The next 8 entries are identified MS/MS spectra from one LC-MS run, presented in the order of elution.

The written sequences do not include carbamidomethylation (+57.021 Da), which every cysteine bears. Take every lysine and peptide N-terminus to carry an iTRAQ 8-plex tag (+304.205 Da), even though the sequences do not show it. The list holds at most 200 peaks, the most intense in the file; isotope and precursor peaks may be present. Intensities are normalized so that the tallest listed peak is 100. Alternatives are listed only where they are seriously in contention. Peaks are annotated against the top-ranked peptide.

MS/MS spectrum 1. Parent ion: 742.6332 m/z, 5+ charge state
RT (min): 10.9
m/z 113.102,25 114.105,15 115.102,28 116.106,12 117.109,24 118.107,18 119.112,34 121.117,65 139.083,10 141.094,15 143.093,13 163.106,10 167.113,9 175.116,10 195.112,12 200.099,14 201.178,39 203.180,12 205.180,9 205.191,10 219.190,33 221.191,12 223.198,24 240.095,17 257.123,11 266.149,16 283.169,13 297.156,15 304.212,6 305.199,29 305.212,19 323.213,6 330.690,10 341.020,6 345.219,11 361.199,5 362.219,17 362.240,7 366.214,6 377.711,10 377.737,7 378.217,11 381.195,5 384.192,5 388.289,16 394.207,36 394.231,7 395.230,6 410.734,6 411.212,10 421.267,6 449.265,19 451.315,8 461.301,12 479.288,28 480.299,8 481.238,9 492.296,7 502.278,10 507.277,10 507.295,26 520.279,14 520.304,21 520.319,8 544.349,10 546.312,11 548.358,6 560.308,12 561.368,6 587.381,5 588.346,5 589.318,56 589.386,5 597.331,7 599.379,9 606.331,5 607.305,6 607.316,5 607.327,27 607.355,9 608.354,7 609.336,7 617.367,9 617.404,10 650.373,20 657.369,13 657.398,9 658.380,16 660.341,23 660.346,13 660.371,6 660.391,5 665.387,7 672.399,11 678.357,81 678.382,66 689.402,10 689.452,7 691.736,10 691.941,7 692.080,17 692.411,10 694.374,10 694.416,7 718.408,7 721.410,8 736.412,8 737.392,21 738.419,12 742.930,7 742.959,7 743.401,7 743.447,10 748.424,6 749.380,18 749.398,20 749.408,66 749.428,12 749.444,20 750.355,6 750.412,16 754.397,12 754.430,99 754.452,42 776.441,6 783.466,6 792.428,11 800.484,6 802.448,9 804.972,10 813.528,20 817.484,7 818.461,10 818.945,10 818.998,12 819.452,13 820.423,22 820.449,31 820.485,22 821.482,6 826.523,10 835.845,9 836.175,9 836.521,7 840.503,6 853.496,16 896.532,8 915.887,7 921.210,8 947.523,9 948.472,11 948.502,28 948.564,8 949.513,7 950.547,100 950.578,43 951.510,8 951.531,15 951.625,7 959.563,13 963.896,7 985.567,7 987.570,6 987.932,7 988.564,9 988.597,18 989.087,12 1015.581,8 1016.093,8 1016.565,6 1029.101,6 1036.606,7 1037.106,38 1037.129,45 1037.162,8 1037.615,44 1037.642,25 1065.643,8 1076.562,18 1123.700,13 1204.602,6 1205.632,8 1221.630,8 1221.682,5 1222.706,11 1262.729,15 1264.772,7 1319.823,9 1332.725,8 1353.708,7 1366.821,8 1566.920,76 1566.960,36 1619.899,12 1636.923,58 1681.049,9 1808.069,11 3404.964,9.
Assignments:
175.12,y_1
345.22,y_3
560.31,y_5
657.37,y_6
754.43,y_7
377.71,y_7^2+
853.50,y_8
950.55,y_9
1566.92,y_12
840.50,y_13^2+
1808.07,y_14
988.60,y_16^2+
1037.11,y_17^2+
691.74,y_17^3+
835.85,y_18^3+
921.21,y_20^3+
963.90,y_21^3+
987.57,y_22^3+
362.24,b_1
449.27,b_2
520.30,b_3
607.33,b_4
678.38,b_5
749.41,b_6
820.45,b_7
948.50,b_8
1076.56,b_9
1204.60,b_10
1636.92,b_11
951.53,b_14^2+
1015.58,b_15^2+
736.41,y_7-H2O
737.39,y_7-NH3
589.32,b_4-H2O
660.37,b_5-H2O
802.45,b_7-H2O
1619.90,b_11-NH3
421.27,a_2
650.37,a_5
721.41,a_6
195.11,internal PP
257.12,internal QQ
266.15,internal PPA
297.16,internal PAQ
394.21,internal PPAQ
481.24,internal PPSQA
507.30,internal PPAQL
561.37,internal QK
817.48,internal QQQK
305.21,whole tag
113.10,reporter
114.11,reporter
115.10,reporter
116.11,reporter
117.11,reporter
118.11,reporter
119.11,reporter
121.12,reporter
836.18,y_18^3+ iso1
949.51,b_8 iso1
1037.62,y_17^2+ iso1
Possible peptides:
1) GSASAAAQQQKPPAQLPSKPVPPSQAVR, secure
Theoretical neutral mass: 3708.1203 Da; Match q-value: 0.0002; Measured neutral mass: 3708.130 Da

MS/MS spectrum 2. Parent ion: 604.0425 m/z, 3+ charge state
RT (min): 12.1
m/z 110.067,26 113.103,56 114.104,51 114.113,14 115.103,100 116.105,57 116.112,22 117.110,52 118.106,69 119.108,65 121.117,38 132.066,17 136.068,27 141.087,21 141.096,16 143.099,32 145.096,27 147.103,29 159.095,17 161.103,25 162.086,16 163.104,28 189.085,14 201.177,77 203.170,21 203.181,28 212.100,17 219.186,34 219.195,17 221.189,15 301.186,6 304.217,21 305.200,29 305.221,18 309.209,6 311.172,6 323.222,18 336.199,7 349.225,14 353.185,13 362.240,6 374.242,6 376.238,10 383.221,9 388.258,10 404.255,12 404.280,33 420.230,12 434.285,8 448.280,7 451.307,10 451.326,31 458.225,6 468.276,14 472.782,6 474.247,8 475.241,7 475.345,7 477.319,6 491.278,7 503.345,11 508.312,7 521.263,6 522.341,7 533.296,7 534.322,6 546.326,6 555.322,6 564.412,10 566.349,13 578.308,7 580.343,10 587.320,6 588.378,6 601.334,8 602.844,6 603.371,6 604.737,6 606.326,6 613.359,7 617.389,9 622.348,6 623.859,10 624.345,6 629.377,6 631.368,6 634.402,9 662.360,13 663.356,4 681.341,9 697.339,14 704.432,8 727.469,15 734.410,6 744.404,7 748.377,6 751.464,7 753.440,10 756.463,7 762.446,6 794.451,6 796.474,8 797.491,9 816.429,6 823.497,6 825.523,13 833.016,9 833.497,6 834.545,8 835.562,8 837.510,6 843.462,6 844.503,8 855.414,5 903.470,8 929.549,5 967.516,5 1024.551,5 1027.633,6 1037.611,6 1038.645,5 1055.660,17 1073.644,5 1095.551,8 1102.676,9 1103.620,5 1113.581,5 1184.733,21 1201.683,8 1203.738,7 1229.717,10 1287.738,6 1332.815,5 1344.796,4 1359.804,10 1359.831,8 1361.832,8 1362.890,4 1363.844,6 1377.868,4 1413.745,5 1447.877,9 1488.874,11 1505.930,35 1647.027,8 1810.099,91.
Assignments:
451.33,y_1
564.41,y_2
727.47,y_3
1037.61,y_6
404.28,b_1
503.35,b_2
617.39,b_3
623.86,b_8^2+
1359.80,b_9
434.29,y_1-NH3
756.46,b_4-NH3
1229.72,b_8-NH3
475.35,a_2
1810.10,parent
113.10,reporter
114.10,reporter
114.11,reporter
115.10,reporter
116.11,reporter
116.11,reporter
117.11,reporter
118.11,reporter
119.11,reporter
121.12,reporter
Possible peptides:
1) VVNRPNVYIK, probable
Theoretical neutral mass: 1809.1086 Da; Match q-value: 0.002; Measured neutral mass: 1809.106 Da

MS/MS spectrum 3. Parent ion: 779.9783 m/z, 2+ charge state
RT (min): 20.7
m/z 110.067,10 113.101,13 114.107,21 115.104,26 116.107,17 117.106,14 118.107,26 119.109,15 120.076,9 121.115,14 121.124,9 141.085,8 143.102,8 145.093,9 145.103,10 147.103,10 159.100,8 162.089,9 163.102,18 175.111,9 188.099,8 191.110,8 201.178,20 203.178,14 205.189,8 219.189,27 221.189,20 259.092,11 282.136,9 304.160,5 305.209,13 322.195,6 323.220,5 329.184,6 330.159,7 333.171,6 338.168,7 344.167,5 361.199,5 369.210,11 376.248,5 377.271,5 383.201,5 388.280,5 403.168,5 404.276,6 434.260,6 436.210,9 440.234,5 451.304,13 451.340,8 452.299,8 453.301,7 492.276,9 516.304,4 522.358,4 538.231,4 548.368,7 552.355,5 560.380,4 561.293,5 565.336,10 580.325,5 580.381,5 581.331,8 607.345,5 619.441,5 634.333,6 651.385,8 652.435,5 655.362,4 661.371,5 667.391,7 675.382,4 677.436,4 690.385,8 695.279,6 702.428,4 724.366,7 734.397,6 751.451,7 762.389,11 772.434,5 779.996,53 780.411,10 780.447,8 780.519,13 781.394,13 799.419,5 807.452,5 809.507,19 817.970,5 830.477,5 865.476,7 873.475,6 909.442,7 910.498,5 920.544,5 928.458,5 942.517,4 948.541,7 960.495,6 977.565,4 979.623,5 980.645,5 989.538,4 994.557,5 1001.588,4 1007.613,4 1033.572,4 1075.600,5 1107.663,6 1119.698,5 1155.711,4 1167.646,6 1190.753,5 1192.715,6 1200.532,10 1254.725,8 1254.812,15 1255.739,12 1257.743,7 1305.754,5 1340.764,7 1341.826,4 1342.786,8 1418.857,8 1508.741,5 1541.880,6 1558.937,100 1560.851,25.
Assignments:
552.36,y_2
809.51,y_5
979.62,y_7
1107.66,y_8
651.39,b_3
807.45,b_5
920.54,b_6
1558.94,parent
305.21,whole tag
113.10,reporter
114.11,reporter
115.10,reporter
116.11,reporter
117.11,reporter
118.11,reporter
119.11,reporter
121.12,reporter
Possible peptides:
1) FQAVGLSTK, probable
Theoretical neutral mass: 1557.9340 Da; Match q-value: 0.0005; Measured neutral mass: 1557.942 Da

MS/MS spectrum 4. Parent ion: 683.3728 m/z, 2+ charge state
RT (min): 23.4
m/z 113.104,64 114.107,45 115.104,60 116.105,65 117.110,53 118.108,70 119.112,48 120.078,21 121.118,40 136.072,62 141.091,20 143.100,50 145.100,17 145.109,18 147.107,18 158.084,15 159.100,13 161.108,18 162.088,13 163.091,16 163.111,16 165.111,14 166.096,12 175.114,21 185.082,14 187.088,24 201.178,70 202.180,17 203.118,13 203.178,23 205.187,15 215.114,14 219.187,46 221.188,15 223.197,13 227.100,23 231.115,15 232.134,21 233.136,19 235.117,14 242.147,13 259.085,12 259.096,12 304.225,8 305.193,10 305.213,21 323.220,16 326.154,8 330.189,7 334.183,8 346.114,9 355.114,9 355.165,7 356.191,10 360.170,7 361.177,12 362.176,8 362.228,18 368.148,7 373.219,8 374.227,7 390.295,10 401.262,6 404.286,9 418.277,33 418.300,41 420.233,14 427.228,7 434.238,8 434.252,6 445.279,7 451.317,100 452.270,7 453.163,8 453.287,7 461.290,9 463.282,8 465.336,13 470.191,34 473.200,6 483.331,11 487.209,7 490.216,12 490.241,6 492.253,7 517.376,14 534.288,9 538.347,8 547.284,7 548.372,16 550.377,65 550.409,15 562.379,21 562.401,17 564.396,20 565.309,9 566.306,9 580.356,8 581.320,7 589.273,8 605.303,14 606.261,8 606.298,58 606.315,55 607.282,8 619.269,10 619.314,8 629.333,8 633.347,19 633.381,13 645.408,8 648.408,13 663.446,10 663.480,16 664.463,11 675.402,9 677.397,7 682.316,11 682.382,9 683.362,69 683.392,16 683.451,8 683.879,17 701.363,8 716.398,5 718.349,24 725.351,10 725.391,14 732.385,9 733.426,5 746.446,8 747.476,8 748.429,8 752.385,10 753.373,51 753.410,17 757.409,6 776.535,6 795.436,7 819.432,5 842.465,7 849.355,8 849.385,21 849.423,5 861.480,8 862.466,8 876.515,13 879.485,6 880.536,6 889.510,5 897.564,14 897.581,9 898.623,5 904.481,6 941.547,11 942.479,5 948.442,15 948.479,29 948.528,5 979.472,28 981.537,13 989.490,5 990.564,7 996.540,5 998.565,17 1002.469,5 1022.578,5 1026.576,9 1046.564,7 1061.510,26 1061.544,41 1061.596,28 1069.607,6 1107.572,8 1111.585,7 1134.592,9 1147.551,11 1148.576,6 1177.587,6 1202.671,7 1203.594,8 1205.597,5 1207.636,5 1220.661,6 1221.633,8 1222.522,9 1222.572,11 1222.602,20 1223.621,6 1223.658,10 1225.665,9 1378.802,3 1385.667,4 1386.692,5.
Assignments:
361.18,y_3
490.22,y_4
619.27,y_5
718.35,y_6
849.39,y_7
948.44,y_8
418.30,b_1
648.41,b_3
747.48,b_4
876.52,b_5
1134.59,b_7
215.11,y_2-NH3
473.20,y_4-NH3
390.30,a_1
305.21,whole tag
113.10,reporter
114.11,reporter
115.10,reporter
116.11,reporter
117.11,reporter
118.11,reporter
119.11,reporter
121.12,reporter
Possible peptides:
1) LVMVEEEGR, probable
Theoretical neutral mass: 1364.7277 Da; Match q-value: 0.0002; Measured neutral mass: 1364.731 Da

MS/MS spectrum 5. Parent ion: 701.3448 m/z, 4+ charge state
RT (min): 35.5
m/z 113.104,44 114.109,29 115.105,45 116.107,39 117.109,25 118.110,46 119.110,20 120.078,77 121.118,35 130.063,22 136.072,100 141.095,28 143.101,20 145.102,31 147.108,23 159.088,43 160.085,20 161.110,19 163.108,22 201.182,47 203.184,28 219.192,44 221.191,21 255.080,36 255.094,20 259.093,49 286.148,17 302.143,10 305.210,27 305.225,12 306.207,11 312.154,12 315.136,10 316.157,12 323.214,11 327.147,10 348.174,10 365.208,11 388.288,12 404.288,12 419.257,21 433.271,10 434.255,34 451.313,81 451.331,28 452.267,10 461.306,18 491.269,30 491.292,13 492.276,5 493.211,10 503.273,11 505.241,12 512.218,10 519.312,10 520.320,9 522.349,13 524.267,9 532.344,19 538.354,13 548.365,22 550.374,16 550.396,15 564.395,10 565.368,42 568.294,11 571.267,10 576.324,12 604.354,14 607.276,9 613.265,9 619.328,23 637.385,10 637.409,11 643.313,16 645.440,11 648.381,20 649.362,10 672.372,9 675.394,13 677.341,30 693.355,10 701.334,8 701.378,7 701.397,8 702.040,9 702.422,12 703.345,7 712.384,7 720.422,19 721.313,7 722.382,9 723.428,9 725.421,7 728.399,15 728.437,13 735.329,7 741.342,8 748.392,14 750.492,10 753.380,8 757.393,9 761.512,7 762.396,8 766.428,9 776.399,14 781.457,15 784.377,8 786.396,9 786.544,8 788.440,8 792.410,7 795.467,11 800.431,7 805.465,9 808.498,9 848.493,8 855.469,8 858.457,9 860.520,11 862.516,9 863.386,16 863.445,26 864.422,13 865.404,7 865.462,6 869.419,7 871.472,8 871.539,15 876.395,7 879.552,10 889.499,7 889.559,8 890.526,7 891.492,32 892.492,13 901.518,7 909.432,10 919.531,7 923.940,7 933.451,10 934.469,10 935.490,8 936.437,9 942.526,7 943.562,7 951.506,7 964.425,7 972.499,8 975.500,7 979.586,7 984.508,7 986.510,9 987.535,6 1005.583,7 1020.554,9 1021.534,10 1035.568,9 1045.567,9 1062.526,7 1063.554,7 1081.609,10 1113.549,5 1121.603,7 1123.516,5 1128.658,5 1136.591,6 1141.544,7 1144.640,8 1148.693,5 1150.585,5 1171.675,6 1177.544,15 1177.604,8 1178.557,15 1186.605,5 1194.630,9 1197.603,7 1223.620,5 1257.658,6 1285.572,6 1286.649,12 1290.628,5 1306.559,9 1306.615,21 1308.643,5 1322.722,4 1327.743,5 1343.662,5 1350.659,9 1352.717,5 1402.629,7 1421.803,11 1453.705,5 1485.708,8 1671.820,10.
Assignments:
451.31,y_1
565.37,y_2
728.44,y_3
891.49,y_4
434.26,b_1
491.27,b_2
748.39,b_4
934.47,b_6
1062.53,b_7
1177.54,b_8
649.36,a_3
113.10,reporter
114.11,reporter
115.11,reporter
116.11,reporter
117.11,reporter
118.11,reporter
119.11,reporter
121.12,reporter
492.28,b_2 iso1
892.49,y_4 iso1
1178.56,b_8 iso1
Possible peptides:
1) EGWADAQDEFVETEYYNK, secure
Theoretical neutral mass: 2801.3282 Da; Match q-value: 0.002; Measured neutral mass: 2801.350 Da

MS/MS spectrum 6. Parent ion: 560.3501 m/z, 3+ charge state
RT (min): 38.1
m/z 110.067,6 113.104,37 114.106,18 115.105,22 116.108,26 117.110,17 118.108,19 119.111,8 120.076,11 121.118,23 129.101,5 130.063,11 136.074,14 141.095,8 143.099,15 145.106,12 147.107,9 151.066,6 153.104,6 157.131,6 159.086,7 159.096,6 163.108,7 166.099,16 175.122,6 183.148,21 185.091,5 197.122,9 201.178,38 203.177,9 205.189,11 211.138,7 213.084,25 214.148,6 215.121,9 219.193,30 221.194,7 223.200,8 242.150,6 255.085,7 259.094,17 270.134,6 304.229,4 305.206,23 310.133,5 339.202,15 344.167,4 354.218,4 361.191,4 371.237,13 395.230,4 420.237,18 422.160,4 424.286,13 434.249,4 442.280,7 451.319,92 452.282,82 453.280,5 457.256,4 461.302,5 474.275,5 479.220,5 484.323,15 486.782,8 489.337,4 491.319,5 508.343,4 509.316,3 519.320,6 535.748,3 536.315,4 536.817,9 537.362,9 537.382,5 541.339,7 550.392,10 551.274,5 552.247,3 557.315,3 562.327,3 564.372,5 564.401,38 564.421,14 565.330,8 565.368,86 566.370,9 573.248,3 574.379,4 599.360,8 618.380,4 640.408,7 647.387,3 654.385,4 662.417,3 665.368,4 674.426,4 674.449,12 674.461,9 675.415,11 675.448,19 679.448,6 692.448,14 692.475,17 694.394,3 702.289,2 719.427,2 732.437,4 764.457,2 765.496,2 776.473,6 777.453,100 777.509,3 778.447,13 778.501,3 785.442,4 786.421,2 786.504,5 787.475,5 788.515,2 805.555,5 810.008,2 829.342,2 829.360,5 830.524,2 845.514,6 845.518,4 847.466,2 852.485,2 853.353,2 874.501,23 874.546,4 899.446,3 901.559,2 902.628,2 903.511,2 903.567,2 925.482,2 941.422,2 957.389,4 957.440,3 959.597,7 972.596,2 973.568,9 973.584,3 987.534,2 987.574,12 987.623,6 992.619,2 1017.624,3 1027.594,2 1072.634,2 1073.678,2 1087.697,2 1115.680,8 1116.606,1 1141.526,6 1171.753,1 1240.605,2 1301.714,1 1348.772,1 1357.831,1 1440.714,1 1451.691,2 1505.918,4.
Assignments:
451.32,y_1
564.40,y_2
692.45,y_3
805.56,y_4
1017.62,y_6
509.32,y_6^2+
452.28,b_1
565.37,b_2
662.42,b_3
777.45,b_4
874.50,b_5
987.57,b_6
674.45,y_3-H2O
675.45,y_3-NH3
788.52,y_4-NH3
424.29,a_1
537.36,a_2
339.20,internal PIQ
113.10,reporter
114.11,reporter
115.11,reporter
116.11,reporter
117.11,reporter
118.11,reporter
119.11,reporter
121.12,reporter
566.37,b_2 iso1
Possible peptides:
1) FLPDPIQIK, secure
Theoretical neutral mass: 1678.0279 Da; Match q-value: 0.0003; Measured neutral mass: 1678.028 Da

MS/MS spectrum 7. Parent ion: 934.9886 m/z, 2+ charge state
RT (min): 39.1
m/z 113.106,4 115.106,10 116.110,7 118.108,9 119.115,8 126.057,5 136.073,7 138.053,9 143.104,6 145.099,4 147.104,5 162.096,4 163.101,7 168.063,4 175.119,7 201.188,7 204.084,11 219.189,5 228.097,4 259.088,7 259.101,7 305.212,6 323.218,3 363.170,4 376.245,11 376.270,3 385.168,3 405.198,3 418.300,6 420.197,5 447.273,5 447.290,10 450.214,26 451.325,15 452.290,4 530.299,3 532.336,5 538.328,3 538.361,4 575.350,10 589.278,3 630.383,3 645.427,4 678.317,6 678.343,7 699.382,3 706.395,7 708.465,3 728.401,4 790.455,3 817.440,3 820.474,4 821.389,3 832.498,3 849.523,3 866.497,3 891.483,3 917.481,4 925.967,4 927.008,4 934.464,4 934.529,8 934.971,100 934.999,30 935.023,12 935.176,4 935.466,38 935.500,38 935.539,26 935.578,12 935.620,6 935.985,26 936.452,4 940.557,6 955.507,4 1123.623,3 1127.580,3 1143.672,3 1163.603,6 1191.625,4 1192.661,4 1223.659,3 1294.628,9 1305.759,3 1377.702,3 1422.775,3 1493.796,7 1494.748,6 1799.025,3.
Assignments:
175.12,y_1
450.21,y_4
678.32,y_6
1294.63,y_12
376.25,b_1
447.29,b_2
575.35,b_3
706.40,b_4
1191.63,b_9
925.97,parent-H2O^2+
305.21,whole tag
113.11,reporter
115.11,reporter
116.11,reporter
118.11,reporter
119.12,reporter
Possible peptides:
1) AAQMLSGIDLDSGMR, secure
Theoretical neutral mass: 1867.9439 Da; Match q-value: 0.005; Measured neutral mass: 1867.963 Da

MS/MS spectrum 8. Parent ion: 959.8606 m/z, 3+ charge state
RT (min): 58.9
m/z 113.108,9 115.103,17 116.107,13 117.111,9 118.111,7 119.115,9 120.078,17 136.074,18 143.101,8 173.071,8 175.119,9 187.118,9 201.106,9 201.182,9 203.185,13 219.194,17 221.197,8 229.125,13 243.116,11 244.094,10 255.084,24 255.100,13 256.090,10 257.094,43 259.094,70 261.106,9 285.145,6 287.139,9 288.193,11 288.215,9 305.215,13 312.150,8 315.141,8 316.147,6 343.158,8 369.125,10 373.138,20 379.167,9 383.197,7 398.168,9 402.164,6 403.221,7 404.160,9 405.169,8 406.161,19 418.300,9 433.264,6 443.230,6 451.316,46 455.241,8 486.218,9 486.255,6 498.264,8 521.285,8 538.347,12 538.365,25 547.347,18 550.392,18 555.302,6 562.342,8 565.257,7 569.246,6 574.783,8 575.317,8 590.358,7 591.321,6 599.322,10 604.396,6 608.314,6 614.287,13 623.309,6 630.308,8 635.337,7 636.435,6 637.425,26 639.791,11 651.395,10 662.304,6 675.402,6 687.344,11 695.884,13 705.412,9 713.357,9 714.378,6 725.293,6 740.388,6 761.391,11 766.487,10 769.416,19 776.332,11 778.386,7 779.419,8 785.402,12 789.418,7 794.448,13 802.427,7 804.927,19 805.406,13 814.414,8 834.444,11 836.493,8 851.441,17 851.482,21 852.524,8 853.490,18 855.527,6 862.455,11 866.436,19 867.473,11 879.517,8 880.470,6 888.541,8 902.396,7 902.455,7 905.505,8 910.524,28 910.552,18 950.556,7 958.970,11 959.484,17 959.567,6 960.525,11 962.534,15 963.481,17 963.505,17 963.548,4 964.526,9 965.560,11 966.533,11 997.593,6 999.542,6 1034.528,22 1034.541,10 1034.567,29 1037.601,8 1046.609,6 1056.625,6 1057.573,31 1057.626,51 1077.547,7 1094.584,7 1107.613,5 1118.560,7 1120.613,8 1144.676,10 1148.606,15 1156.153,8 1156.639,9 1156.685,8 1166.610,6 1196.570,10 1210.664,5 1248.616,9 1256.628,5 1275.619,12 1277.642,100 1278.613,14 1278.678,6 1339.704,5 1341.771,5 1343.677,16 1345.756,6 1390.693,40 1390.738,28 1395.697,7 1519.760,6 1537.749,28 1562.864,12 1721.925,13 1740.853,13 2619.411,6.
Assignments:
451.32,y_1
538.35,y_2
637.43,y_3
853.49,y_5
910.52,y_6
1057.57,y_7
1156.64,y_8
547.35,b_2
705.41,b_4
834.44,b_5
963.51,b_6
1034.53,b_7
1390.69,b_10
1537.75,b_11
1519.76,b_11-H2O
113.11,reporter
115.10,reporter
116.11,reporter
117.11,reporter
118.11,reporter
119.12,reporter
Possible peptides:
1) ELSAEEANELFALVFGSEVSK, secure
Theoretical neutral mass: 2876.5269 Da; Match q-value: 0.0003; Measured neutral mass: 2876.560 Da

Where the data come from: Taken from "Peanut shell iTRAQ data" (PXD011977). The sample originates from Arachis hypogaea. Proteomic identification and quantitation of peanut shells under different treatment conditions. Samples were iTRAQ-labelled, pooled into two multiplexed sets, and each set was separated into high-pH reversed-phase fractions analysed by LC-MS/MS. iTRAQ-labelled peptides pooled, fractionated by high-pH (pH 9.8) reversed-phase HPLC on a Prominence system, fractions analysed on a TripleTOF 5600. Experimental condition: run type: fraction series; material: shell; extract: high-pH reversed-phase peptide fraction; itraq channels: mixed treatment conditions. Peptides were produced with trypsin as the protease. Instrument | TripleTOF 5600.